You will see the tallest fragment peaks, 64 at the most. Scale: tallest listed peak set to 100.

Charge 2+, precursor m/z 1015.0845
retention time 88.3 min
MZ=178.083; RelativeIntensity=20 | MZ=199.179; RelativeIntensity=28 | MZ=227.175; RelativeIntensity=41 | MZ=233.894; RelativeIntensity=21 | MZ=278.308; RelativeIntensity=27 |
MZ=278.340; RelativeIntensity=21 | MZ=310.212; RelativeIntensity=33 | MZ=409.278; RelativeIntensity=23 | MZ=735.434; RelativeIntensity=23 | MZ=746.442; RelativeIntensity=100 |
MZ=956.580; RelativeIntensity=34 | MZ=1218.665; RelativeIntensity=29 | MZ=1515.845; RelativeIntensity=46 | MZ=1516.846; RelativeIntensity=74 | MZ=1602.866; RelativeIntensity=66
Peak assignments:
- y6, 746.442
- y8 +PI, 956.580
- y10 +DF, 1218.665
- y13 +PTV, 1515.845
- y14 +S, 1602.866
- b2 +IL, 227.175
- b3-18, 310.212
- b4-18, 409.278
- a2, 199.179
- y13 isotope, 1516.846
Best hit: ILTVSPTVDFPIPFLLEK
Match probability: 0.90
Mods: none
Calculated mass: 2028.1547 Da
Error: -0.1 ppm
Matched intensity: 81%
Bonds covered: 6 of 17
Taxon: Saccharomyces cerevisiae
Precursor neutral mass: 2028.154 Da
Stretches of unproven order: T3-V4, P6-V8, D9-F10, P11-I12, P13-K18

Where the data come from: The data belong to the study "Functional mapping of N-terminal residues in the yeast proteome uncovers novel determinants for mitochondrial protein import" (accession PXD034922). Sample from Saccharomyces cerevisiae. Experimental condition: strain: BY4741; material: cells; genotype: ARD1-protein A tagged; treatment: bait Ard1p (NatA); extract: IgG affinity purification of translating ribosomes (sel-TRAP). Peptides were produced with trypsin as the protease. Spectra from Q Exactive, fragmentation method HCD.